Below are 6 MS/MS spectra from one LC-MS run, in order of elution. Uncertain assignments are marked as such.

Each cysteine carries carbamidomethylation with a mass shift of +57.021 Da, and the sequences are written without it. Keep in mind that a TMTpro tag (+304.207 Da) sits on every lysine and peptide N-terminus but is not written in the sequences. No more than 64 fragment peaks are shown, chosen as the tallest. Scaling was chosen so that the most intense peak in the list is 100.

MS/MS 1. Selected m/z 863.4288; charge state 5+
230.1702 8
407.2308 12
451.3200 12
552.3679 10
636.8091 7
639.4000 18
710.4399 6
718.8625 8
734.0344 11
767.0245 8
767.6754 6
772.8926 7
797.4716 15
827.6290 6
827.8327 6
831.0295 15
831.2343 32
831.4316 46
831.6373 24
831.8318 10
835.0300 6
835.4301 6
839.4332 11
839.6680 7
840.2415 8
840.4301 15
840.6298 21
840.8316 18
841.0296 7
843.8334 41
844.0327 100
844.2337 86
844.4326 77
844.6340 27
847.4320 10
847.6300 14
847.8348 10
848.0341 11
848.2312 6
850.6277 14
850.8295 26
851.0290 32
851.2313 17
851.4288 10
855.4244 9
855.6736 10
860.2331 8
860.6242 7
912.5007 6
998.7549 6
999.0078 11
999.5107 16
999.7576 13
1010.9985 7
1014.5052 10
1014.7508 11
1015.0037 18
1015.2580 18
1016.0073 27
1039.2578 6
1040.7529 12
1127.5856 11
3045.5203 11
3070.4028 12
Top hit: ERPGS[+79.9663]TGEGDLVSLRENDM[+15.9949]KPPDNTDSASTK at M+1, probability 60%; else ERPGS[+79.9663]TGEGDLVSLREN[+0.9840]DM[+15.9949]KPPDNTDSASTK, probability 25%
The 1 Da shift has two readings: isotope or deamidation.
Peak labels under the best match: y3 (639.4000); y5 (797.4716); b5-H3PO4²⁺ (407.2308); y1 (451.3200); y8 (1127.5856); y2 (552.3679); y11²⁺ (718.8625); b10-H3PO4²⁺ (636.8091); y4 (710.4399); y6 (912.5007)

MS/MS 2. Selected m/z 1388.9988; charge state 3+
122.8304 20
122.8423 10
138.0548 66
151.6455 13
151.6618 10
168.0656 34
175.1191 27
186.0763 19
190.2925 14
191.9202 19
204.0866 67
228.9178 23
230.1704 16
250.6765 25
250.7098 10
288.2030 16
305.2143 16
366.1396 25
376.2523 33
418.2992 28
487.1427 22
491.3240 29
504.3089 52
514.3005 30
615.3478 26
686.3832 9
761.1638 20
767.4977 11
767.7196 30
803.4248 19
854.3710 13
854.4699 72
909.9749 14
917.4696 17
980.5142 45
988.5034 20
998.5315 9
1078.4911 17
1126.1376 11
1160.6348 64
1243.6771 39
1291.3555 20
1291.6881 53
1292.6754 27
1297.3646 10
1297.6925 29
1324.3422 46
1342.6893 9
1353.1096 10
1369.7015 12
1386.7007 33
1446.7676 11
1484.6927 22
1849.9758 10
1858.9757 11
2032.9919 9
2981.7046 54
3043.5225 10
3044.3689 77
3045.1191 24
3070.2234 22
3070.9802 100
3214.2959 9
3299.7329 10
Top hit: AQPSDNAPEKGNKS[+79.9663]PS[+79.9663]PPPDGS[+79.9663]PAATPEIR, probability 75%
Peak labels: y8 (854.4699); b2 (504.3089); y10-H3PO4 (980.5142); y14-H3PO4 (1386.7007); b1 (376.2523); y4 (514.3005); y1 (175.1191); y5 (615.3478); y14 (1484.6927); b7 (988.5034); b5 (803.4248); y10 (1078.4911); b6 (917.4696); y2 (288.2030); intact tag (305.2143); y6 (686.3832)

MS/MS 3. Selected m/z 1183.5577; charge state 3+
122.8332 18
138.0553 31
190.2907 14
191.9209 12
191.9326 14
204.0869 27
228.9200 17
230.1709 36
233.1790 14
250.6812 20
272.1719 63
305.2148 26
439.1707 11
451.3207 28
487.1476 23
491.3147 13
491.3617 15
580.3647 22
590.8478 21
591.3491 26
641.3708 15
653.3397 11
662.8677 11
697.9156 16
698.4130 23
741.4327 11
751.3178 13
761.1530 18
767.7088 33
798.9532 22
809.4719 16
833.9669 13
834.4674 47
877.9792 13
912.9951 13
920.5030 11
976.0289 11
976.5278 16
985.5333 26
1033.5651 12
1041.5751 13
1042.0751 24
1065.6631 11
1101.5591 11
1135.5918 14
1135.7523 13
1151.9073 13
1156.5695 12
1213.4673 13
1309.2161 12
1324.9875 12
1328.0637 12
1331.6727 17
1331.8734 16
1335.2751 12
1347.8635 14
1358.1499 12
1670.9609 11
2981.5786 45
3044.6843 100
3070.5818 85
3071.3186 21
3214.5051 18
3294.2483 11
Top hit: KQAEDTISNASSQLSS[+79.9663]PPTS[+79.9663]PQSS[+79.9663]PR, probability 50%; else KQAEDTISNAS[+79.9663]SQLSSPPTS[+79.9663]PQSS[+79.9663]PR, probability 10%; else KQAEDTISNASS[+79.9663]QLSSPPTS[+79.9663]PQSS[+79.9663]PR, probability 10%; else KQAEDTISNASSQLS[+79.9663]SPPTS[+79.9663]PQSS[+79.9663]PR, probability 10%
The peaks do not settle the modification site.
Peak labels under the best match: y2 (272.1719); b5²⁺ 13C (591.3491); intact tag (305.2148); b14²⁺ 13C (1042.0751); b7²⁺ 13C (698.4130); b5²⁺ (590.8478); b7²⁺ (697.9156); b13-NH3²⁺ (976.5278); b6²⁺ (641.3708); y10 (1213.4673); y6 (751.3178); b14²⁺ (1041.5751); b10²⁺ (833.9669); y6-H3PO4 (653.3397); b13-H2O²⁺ (976.0289); y3 (439.1707); b8²⁺ (741.4327); b4 (1065.6631)

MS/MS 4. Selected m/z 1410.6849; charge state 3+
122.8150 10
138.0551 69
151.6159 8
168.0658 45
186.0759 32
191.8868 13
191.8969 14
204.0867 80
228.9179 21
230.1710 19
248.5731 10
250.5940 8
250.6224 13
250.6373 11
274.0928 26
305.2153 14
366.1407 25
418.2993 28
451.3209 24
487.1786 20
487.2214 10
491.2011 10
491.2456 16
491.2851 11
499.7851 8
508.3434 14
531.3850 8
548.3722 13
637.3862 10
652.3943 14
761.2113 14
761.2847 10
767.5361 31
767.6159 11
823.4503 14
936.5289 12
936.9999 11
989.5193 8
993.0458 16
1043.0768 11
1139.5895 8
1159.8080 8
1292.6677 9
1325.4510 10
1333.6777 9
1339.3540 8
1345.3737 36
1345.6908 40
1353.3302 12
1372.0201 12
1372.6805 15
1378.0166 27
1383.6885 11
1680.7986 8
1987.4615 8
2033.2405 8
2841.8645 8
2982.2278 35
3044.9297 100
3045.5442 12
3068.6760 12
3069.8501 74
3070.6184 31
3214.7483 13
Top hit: LIAASSRPNQAGSEGQLVLSS[+79.9663]SQSEES[+79.9663]DLGEEGK at M+1, probability 30%; else LIAASSRPNQAGSEGQLVLS[+79.9663]SSQSEES[+79.9663]DLGEEGK at M+1, probability 20%; else LIAASSRPNQAGSEGQLVLSS[+79.9663]SQS[+79.9663]EESDLGEEGK at M+1, probability 15%; else LIAASSRPNQAGSEGQLVLS[+79.9663]SSQS[+79.9663]EESDLGEEGK at M+1, probability 10%
The peaks do not settle the modification site.
Peak labels under the best match: b1 (418.2993); y1 (451.3209); b17²⁺ (993.0458); y2 (508.3434); intact tag (305.2153); y5 (823.4503); y6 (936.5289); y3 (637.3862); b23²⁺ (1333.6777); b2 (531.3850); y13-H3PO4 (1680.7986)

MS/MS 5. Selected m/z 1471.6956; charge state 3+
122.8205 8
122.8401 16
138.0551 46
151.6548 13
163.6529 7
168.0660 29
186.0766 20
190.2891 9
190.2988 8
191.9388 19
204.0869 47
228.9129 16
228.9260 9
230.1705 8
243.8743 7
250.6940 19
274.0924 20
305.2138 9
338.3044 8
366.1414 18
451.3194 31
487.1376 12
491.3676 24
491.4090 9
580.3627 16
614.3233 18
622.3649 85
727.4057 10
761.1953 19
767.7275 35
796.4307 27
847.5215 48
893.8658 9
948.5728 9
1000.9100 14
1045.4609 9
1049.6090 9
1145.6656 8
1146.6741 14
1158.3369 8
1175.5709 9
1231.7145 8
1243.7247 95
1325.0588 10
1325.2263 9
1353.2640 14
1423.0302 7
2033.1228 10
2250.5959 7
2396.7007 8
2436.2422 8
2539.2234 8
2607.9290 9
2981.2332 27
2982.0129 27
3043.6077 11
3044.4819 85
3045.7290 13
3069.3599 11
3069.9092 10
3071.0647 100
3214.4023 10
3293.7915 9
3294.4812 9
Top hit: GHDLS[+79.9663]PLASDILTNTS[+79.9663]GSMDEGDDYLPPTTPAVEK at M+1, probability 20%; else GHDLS[+79.9663]PLAS[+79.9663]DILTNTSGSMDEGDDYLPPTTPAVEK at M+1, probability 20%; else GHDLS[+79.9663]PLASDILTNTSGS[+79.9663]MDEGDDYLPPTTPAVEK at M+1, probability 20%; else GHDLS[+79.9663]PLASDILTNT[+79.9663]SGSMDEGDDYLPPTTPAVEK at M+1, probability 10%
The peaks do not settle the modification site.
Peak labels under the best match: y9 (1243.7247); y9²⁺ (622.3649); y5 (847.5215); y1 (451.3194); b5-H3PO4 (796.4307); b3 (614.3233); y2 (580.3627); y8 (1146.6741); b4 (727.4057); b8 (1175.5709); intact tag (305.2138); y6 (948.5728); y7 (1049.6090)

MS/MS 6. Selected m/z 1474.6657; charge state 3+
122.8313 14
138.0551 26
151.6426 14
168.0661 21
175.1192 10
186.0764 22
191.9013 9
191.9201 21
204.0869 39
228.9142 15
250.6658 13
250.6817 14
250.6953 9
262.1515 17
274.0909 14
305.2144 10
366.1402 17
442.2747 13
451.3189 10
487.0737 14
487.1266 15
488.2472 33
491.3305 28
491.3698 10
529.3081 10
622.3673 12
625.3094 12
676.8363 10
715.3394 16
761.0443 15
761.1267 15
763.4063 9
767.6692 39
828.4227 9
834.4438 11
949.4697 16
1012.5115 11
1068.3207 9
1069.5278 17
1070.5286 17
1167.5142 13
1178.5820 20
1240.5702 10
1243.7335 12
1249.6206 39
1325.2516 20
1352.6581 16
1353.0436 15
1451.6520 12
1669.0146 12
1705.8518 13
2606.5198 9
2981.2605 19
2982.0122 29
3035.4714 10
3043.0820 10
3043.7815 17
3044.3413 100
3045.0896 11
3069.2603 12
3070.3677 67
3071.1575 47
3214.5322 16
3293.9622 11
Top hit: HSSFADTGAAPS[+79.9663]ALS[+79.9663]PESPVLATSPEPWGPSLSAS[+79.9663]PESR, probability 75%; else HSSFADTGAAPS[+79.9663]ALS[+79.9663]PESPVLATSPEPWGPSLS[+79.9663]ASPESR, probability 15%
The peaks do not settle the modification site.
Peak labels under the best match: b10 (1249.6206); y4 (488.2472); b9 (1178.5820); y11-H3PO4 13C (1070.5286); y2 (262.1515); y11-H3PO4 (1069.5278); b6 (949.4697); b29-H3PO4 (3214.5322); y13-H3PO4 (1352.6581); y7-H3PO4 (715.3394); y11 (1167.5142); b1 (442.2747); b10²⁺ (625.3094); y10-H3PO4 (1012.5115); b5 (834.4438); y13-H3PO4²⁺ (676.8363); y1 (175.1192); intact tag (305.2144); b2 (529.3081); b4 (763.4063); y8-H3PO4 (828.4227)

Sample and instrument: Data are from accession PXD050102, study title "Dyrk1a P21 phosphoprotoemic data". The sample comes from Mus musculus. Digestion was done with trypsin. For these measurements the instrument was Orbitrap Fusion and fragmentation was done by HCD.